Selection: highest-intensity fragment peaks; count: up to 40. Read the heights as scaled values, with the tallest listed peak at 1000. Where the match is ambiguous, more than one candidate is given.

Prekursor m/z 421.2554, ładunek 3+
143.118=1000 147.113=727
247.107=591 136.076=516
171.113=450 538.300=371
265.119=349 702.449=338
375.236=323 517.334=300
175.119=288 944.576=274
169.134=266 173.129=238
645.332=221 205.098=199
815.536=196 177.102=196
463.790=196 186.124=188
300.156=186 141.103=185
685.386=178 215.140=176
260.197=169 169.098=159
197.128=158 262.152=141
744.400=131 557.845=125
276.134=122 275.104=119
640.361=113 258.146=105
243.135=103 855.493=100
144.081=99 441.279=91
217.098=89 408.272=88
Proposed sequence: FGIEIK(cam)SGLIK
Confidence: 0.90
Formula: C59H100N14O16
Theoretical neutral mass: 1260.7442 Da
Intensity explained: 31%
Backbone bonds with an ion: 8 of 10
Precursor neutral mass: 1260.744 Da
Fragment matches:
| m/z | ion |
|---|---|
| 147.113 | y1 |
| 702.449 | y6 |
| 517.334 | y5 |
| 944.576 | y8 |
| 205.098 | b2 |
| 815.536 | y7 |
| 177.102 | a2 |
| 463.790 | y8-H2O^2 |
| 300.156 | internal GIE |
| 260.197 | y2 |
| 557.845 | y10^2 |
| 258.146 | internal SGL |
| 408.272 | y7^2 |

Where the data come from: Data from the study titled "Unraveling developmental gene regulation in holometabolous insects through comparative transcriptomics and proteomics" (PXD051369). Source species: Bombyx mori. Conditions of this sample: material: whole animal; time: egg, freshly laid (white); stage: egg. Digestion was done with trypsin. Run on Orbitrap Exploris 480, fragmented with HCD.